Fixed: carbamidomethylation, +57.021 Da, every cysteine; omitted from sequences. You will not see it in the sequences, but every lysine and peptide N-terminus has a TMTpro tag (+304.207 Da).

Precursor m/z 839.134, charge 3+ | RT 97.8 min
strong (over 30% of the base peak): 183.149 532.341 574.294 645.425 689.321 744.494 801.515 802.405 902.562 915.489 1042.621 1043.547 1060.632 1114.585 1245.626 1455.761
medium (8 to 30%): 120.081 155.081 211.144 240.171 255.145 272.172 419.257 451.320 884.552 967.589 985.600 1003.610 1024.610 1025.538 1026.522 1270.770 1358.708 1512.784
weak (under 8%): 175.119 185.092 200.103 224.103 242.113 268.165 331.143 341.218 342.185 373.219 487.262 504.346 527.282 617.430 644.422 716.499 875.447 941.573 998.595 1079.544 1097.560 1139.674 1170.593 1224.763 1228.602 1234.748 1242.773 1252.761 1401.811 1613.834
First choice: NILVGTTGPIMAQLLDSNTPR, 0.99
Modifications: only the fixed ones; Bond coverage: 20 of 20; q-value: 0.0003
Explained peaks: 155.081 -> internal-GP, 175.119 -> y1, 183.149 -> internal-PI-CO, 200.103 -> internal-AQ, 211.144 -> internal-PI, 255.145 -> y2-NH3, 268.165 -> internal-GPI, 272.172 -> y2, 331.143 -> internal-MAQ, 342.185 -> internal-PIM, 373.219 -> y3, 419.257 -> b1, 487.262 -> y4, 504.346 -> a2, 532.341 -> b2, 574.294 -> y5, 617.430 -> a3, 645.425 -> b3, 689.321 -> y6, 716.499 -> a4, 744.494 -> b4, 801.515 -> b5, 802.405 -> y7, 884.552 -> b6-H2O, 902.562 -> b6, 915.489 -> y8, 985.600 -> b7-H2O, 1003.610 -> b7, 1025.538 -> y9-H2O, 1026.522 -> y9-NH3, 1042.621 -> b8-H2O, 1043.547 -> y9, 1060.632 -> b8, 1097.560 -> y10-NH3, 1114.585 -> y10, 1139.674 -> b9-H2O, 1228.602 -> y11-NH3, 1242.773 -> a10, 1245.626 -> y11, 1252.761 -> b10-H2O, 1270.770 -> b10, 1358.708 -> y12, 1401.811 -> b11, 1455.761 -> y13, 1512.784 -> y14, 1613.834 -> y15

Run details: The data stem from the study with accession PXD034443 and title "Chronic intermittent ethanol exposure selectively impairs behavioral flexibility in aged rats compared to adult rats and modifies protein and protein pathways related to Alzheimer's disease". Species sampled: Rattus norvegicus. Experimental condition: material: hippocampus; time: aged (70 weeks old at start); tmt mix: ethanol gavage and water gavage rats; fraction: 18. Protein digestion was performed with trypsin. Run on Q Exactive HF.